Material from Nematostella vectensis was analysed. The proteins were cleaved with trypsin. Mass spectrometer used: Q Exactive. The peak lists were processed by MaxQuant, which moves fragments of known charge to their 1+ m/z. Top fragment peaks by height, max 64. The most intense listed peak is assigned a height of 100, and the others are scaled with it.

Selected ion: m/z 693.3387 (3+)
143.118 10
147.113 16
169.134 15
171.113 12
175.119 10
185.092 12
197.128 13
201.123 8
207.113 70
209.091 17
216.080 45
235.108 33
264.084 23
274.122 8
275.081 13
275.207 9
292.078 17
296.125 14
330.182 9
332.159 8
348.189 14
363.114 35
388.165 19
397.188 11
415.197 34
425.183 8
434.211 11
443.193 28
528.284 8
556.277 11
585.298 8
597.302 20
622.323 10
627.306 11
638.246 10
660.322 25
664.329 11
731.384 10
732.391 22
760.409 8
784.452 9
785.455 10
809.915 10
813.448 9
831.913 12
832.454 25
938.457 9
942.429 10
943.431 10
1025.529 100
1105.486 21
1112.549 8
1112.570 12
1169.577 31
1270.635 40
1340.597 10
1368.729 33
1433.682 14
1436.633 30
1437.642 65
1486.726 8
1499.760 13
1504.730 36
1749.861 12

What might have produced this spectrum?
EPSFIAYTGSPDDFYIKK, 99%

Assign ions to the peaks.
147.11 (y1), 209.09 (b2-H2O), 275.21 (y2), 296.13 (b3-H2O), 330.18 (internal SFI-H2O), 332.16 (internal PSF), 348.19 (internal SFI), 443.19 (b4-H2O), 556.28 (b5-H2O), 585.30 (y10++), 627.31 (b6-H2O), 638.25 (internal PDDFY), 813.45 (y6), 1025.53 (y8), 1112.57 (y9), 1169.58 (y10), 1270.64 (y11), 1433.68 (y12), 1486.73 (y13-H2O), 1504.73 (y13)

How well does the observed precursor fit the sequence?
Expected m/z 693.3421; deviation -4.9 ppm.